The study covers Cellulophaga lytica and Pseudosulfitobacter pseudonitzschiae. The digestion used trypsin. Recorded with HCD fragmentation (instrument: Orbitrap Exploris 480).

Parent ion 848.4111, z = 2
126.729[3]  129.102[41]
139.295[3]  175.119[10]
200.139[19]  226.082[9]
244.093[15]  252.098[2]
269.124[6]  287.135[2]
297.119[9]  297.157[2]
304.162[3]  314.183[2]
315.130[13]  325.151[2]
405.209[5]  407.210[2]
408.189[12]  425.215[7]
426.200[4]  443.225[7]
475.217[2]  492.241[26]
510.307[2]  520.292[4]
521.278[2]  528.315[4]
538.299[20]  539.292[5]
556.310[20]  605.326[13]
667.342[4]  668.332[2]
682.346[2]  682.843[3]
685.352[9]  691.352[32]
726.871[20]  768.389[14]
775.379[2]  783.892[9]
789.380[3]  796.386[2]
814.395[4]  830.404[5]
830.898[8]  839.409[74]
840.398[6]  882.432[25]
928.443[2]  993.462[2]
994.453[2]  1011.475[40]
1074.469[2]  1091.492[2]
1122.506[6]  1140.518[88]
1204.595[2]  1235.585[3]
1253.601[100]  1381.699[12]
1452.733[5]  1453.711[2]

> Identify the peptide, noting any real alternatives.
ENAKLEENYISTER
Probability: 0.99
Runners-up: none close

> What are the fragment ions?
y1 at 175.119, internal AK at 200.139, b2-H2O at 226.082, b2 at 244.093, a3 at 287.135, b3-H2O at 297.119, y2 at 304.162, internal NAK at 314.183, b3 at 315.130, y3 at 405.209, b4-H2O at 425.215, b4-NH3 at 426.200, b4 at 443.225, y4-NH3 at 475.217, y4 at 492.241, a5 at 528.315, b5-H2O at 538.299, b5 at 556.310, y5 at 605.326, b6-H2O at 667.342, b6-NH3 at 668.332, y11-H2O^2+ at 682.346, y11-NH3^2+ at 682.843, b6 at 685.352, y11^2+ at 691.352, y12^2+ at 726.871, y6 at 768.389, y13-NH3^2+ at 775.379, y13^2+ at 783.892, b7-H2O at 796.386, b7 at 814.395, precursor-H2O^2+ at 839.409, y7 at 882.432, b8 at 928.443, y8-H2O at 993.462, y8-NH3 at 994.453, y8 at 1011.475, b9-NH3 at 1074.469, b9 at 1091.492, y9-H2O at 1122.506, y9 at 1140.518, b10 at 1204.595, y10-H2O at 1235.585, y10 at 1253.601, y11 at 1381.699, y12 at 1452.733

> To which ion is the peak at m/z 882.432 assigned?
m/z: 882.432 | Ion: y7 | Description: the last 7 residues (NYISTER), charge 1+

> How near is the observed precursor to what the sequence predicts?
The calculated m/z equals 848.4128; accordingly, the error equals -2.1 ppm.

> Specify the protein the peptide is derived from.
TonB-dependent receptor plug (Celly_2491, F0RI27, Cellulophaga lytica), residues 482 to 495.

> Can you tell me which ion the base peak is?
The peak at m/z 1253.601 is y10: the last 10 residues (LEENYISTER), charge 1+.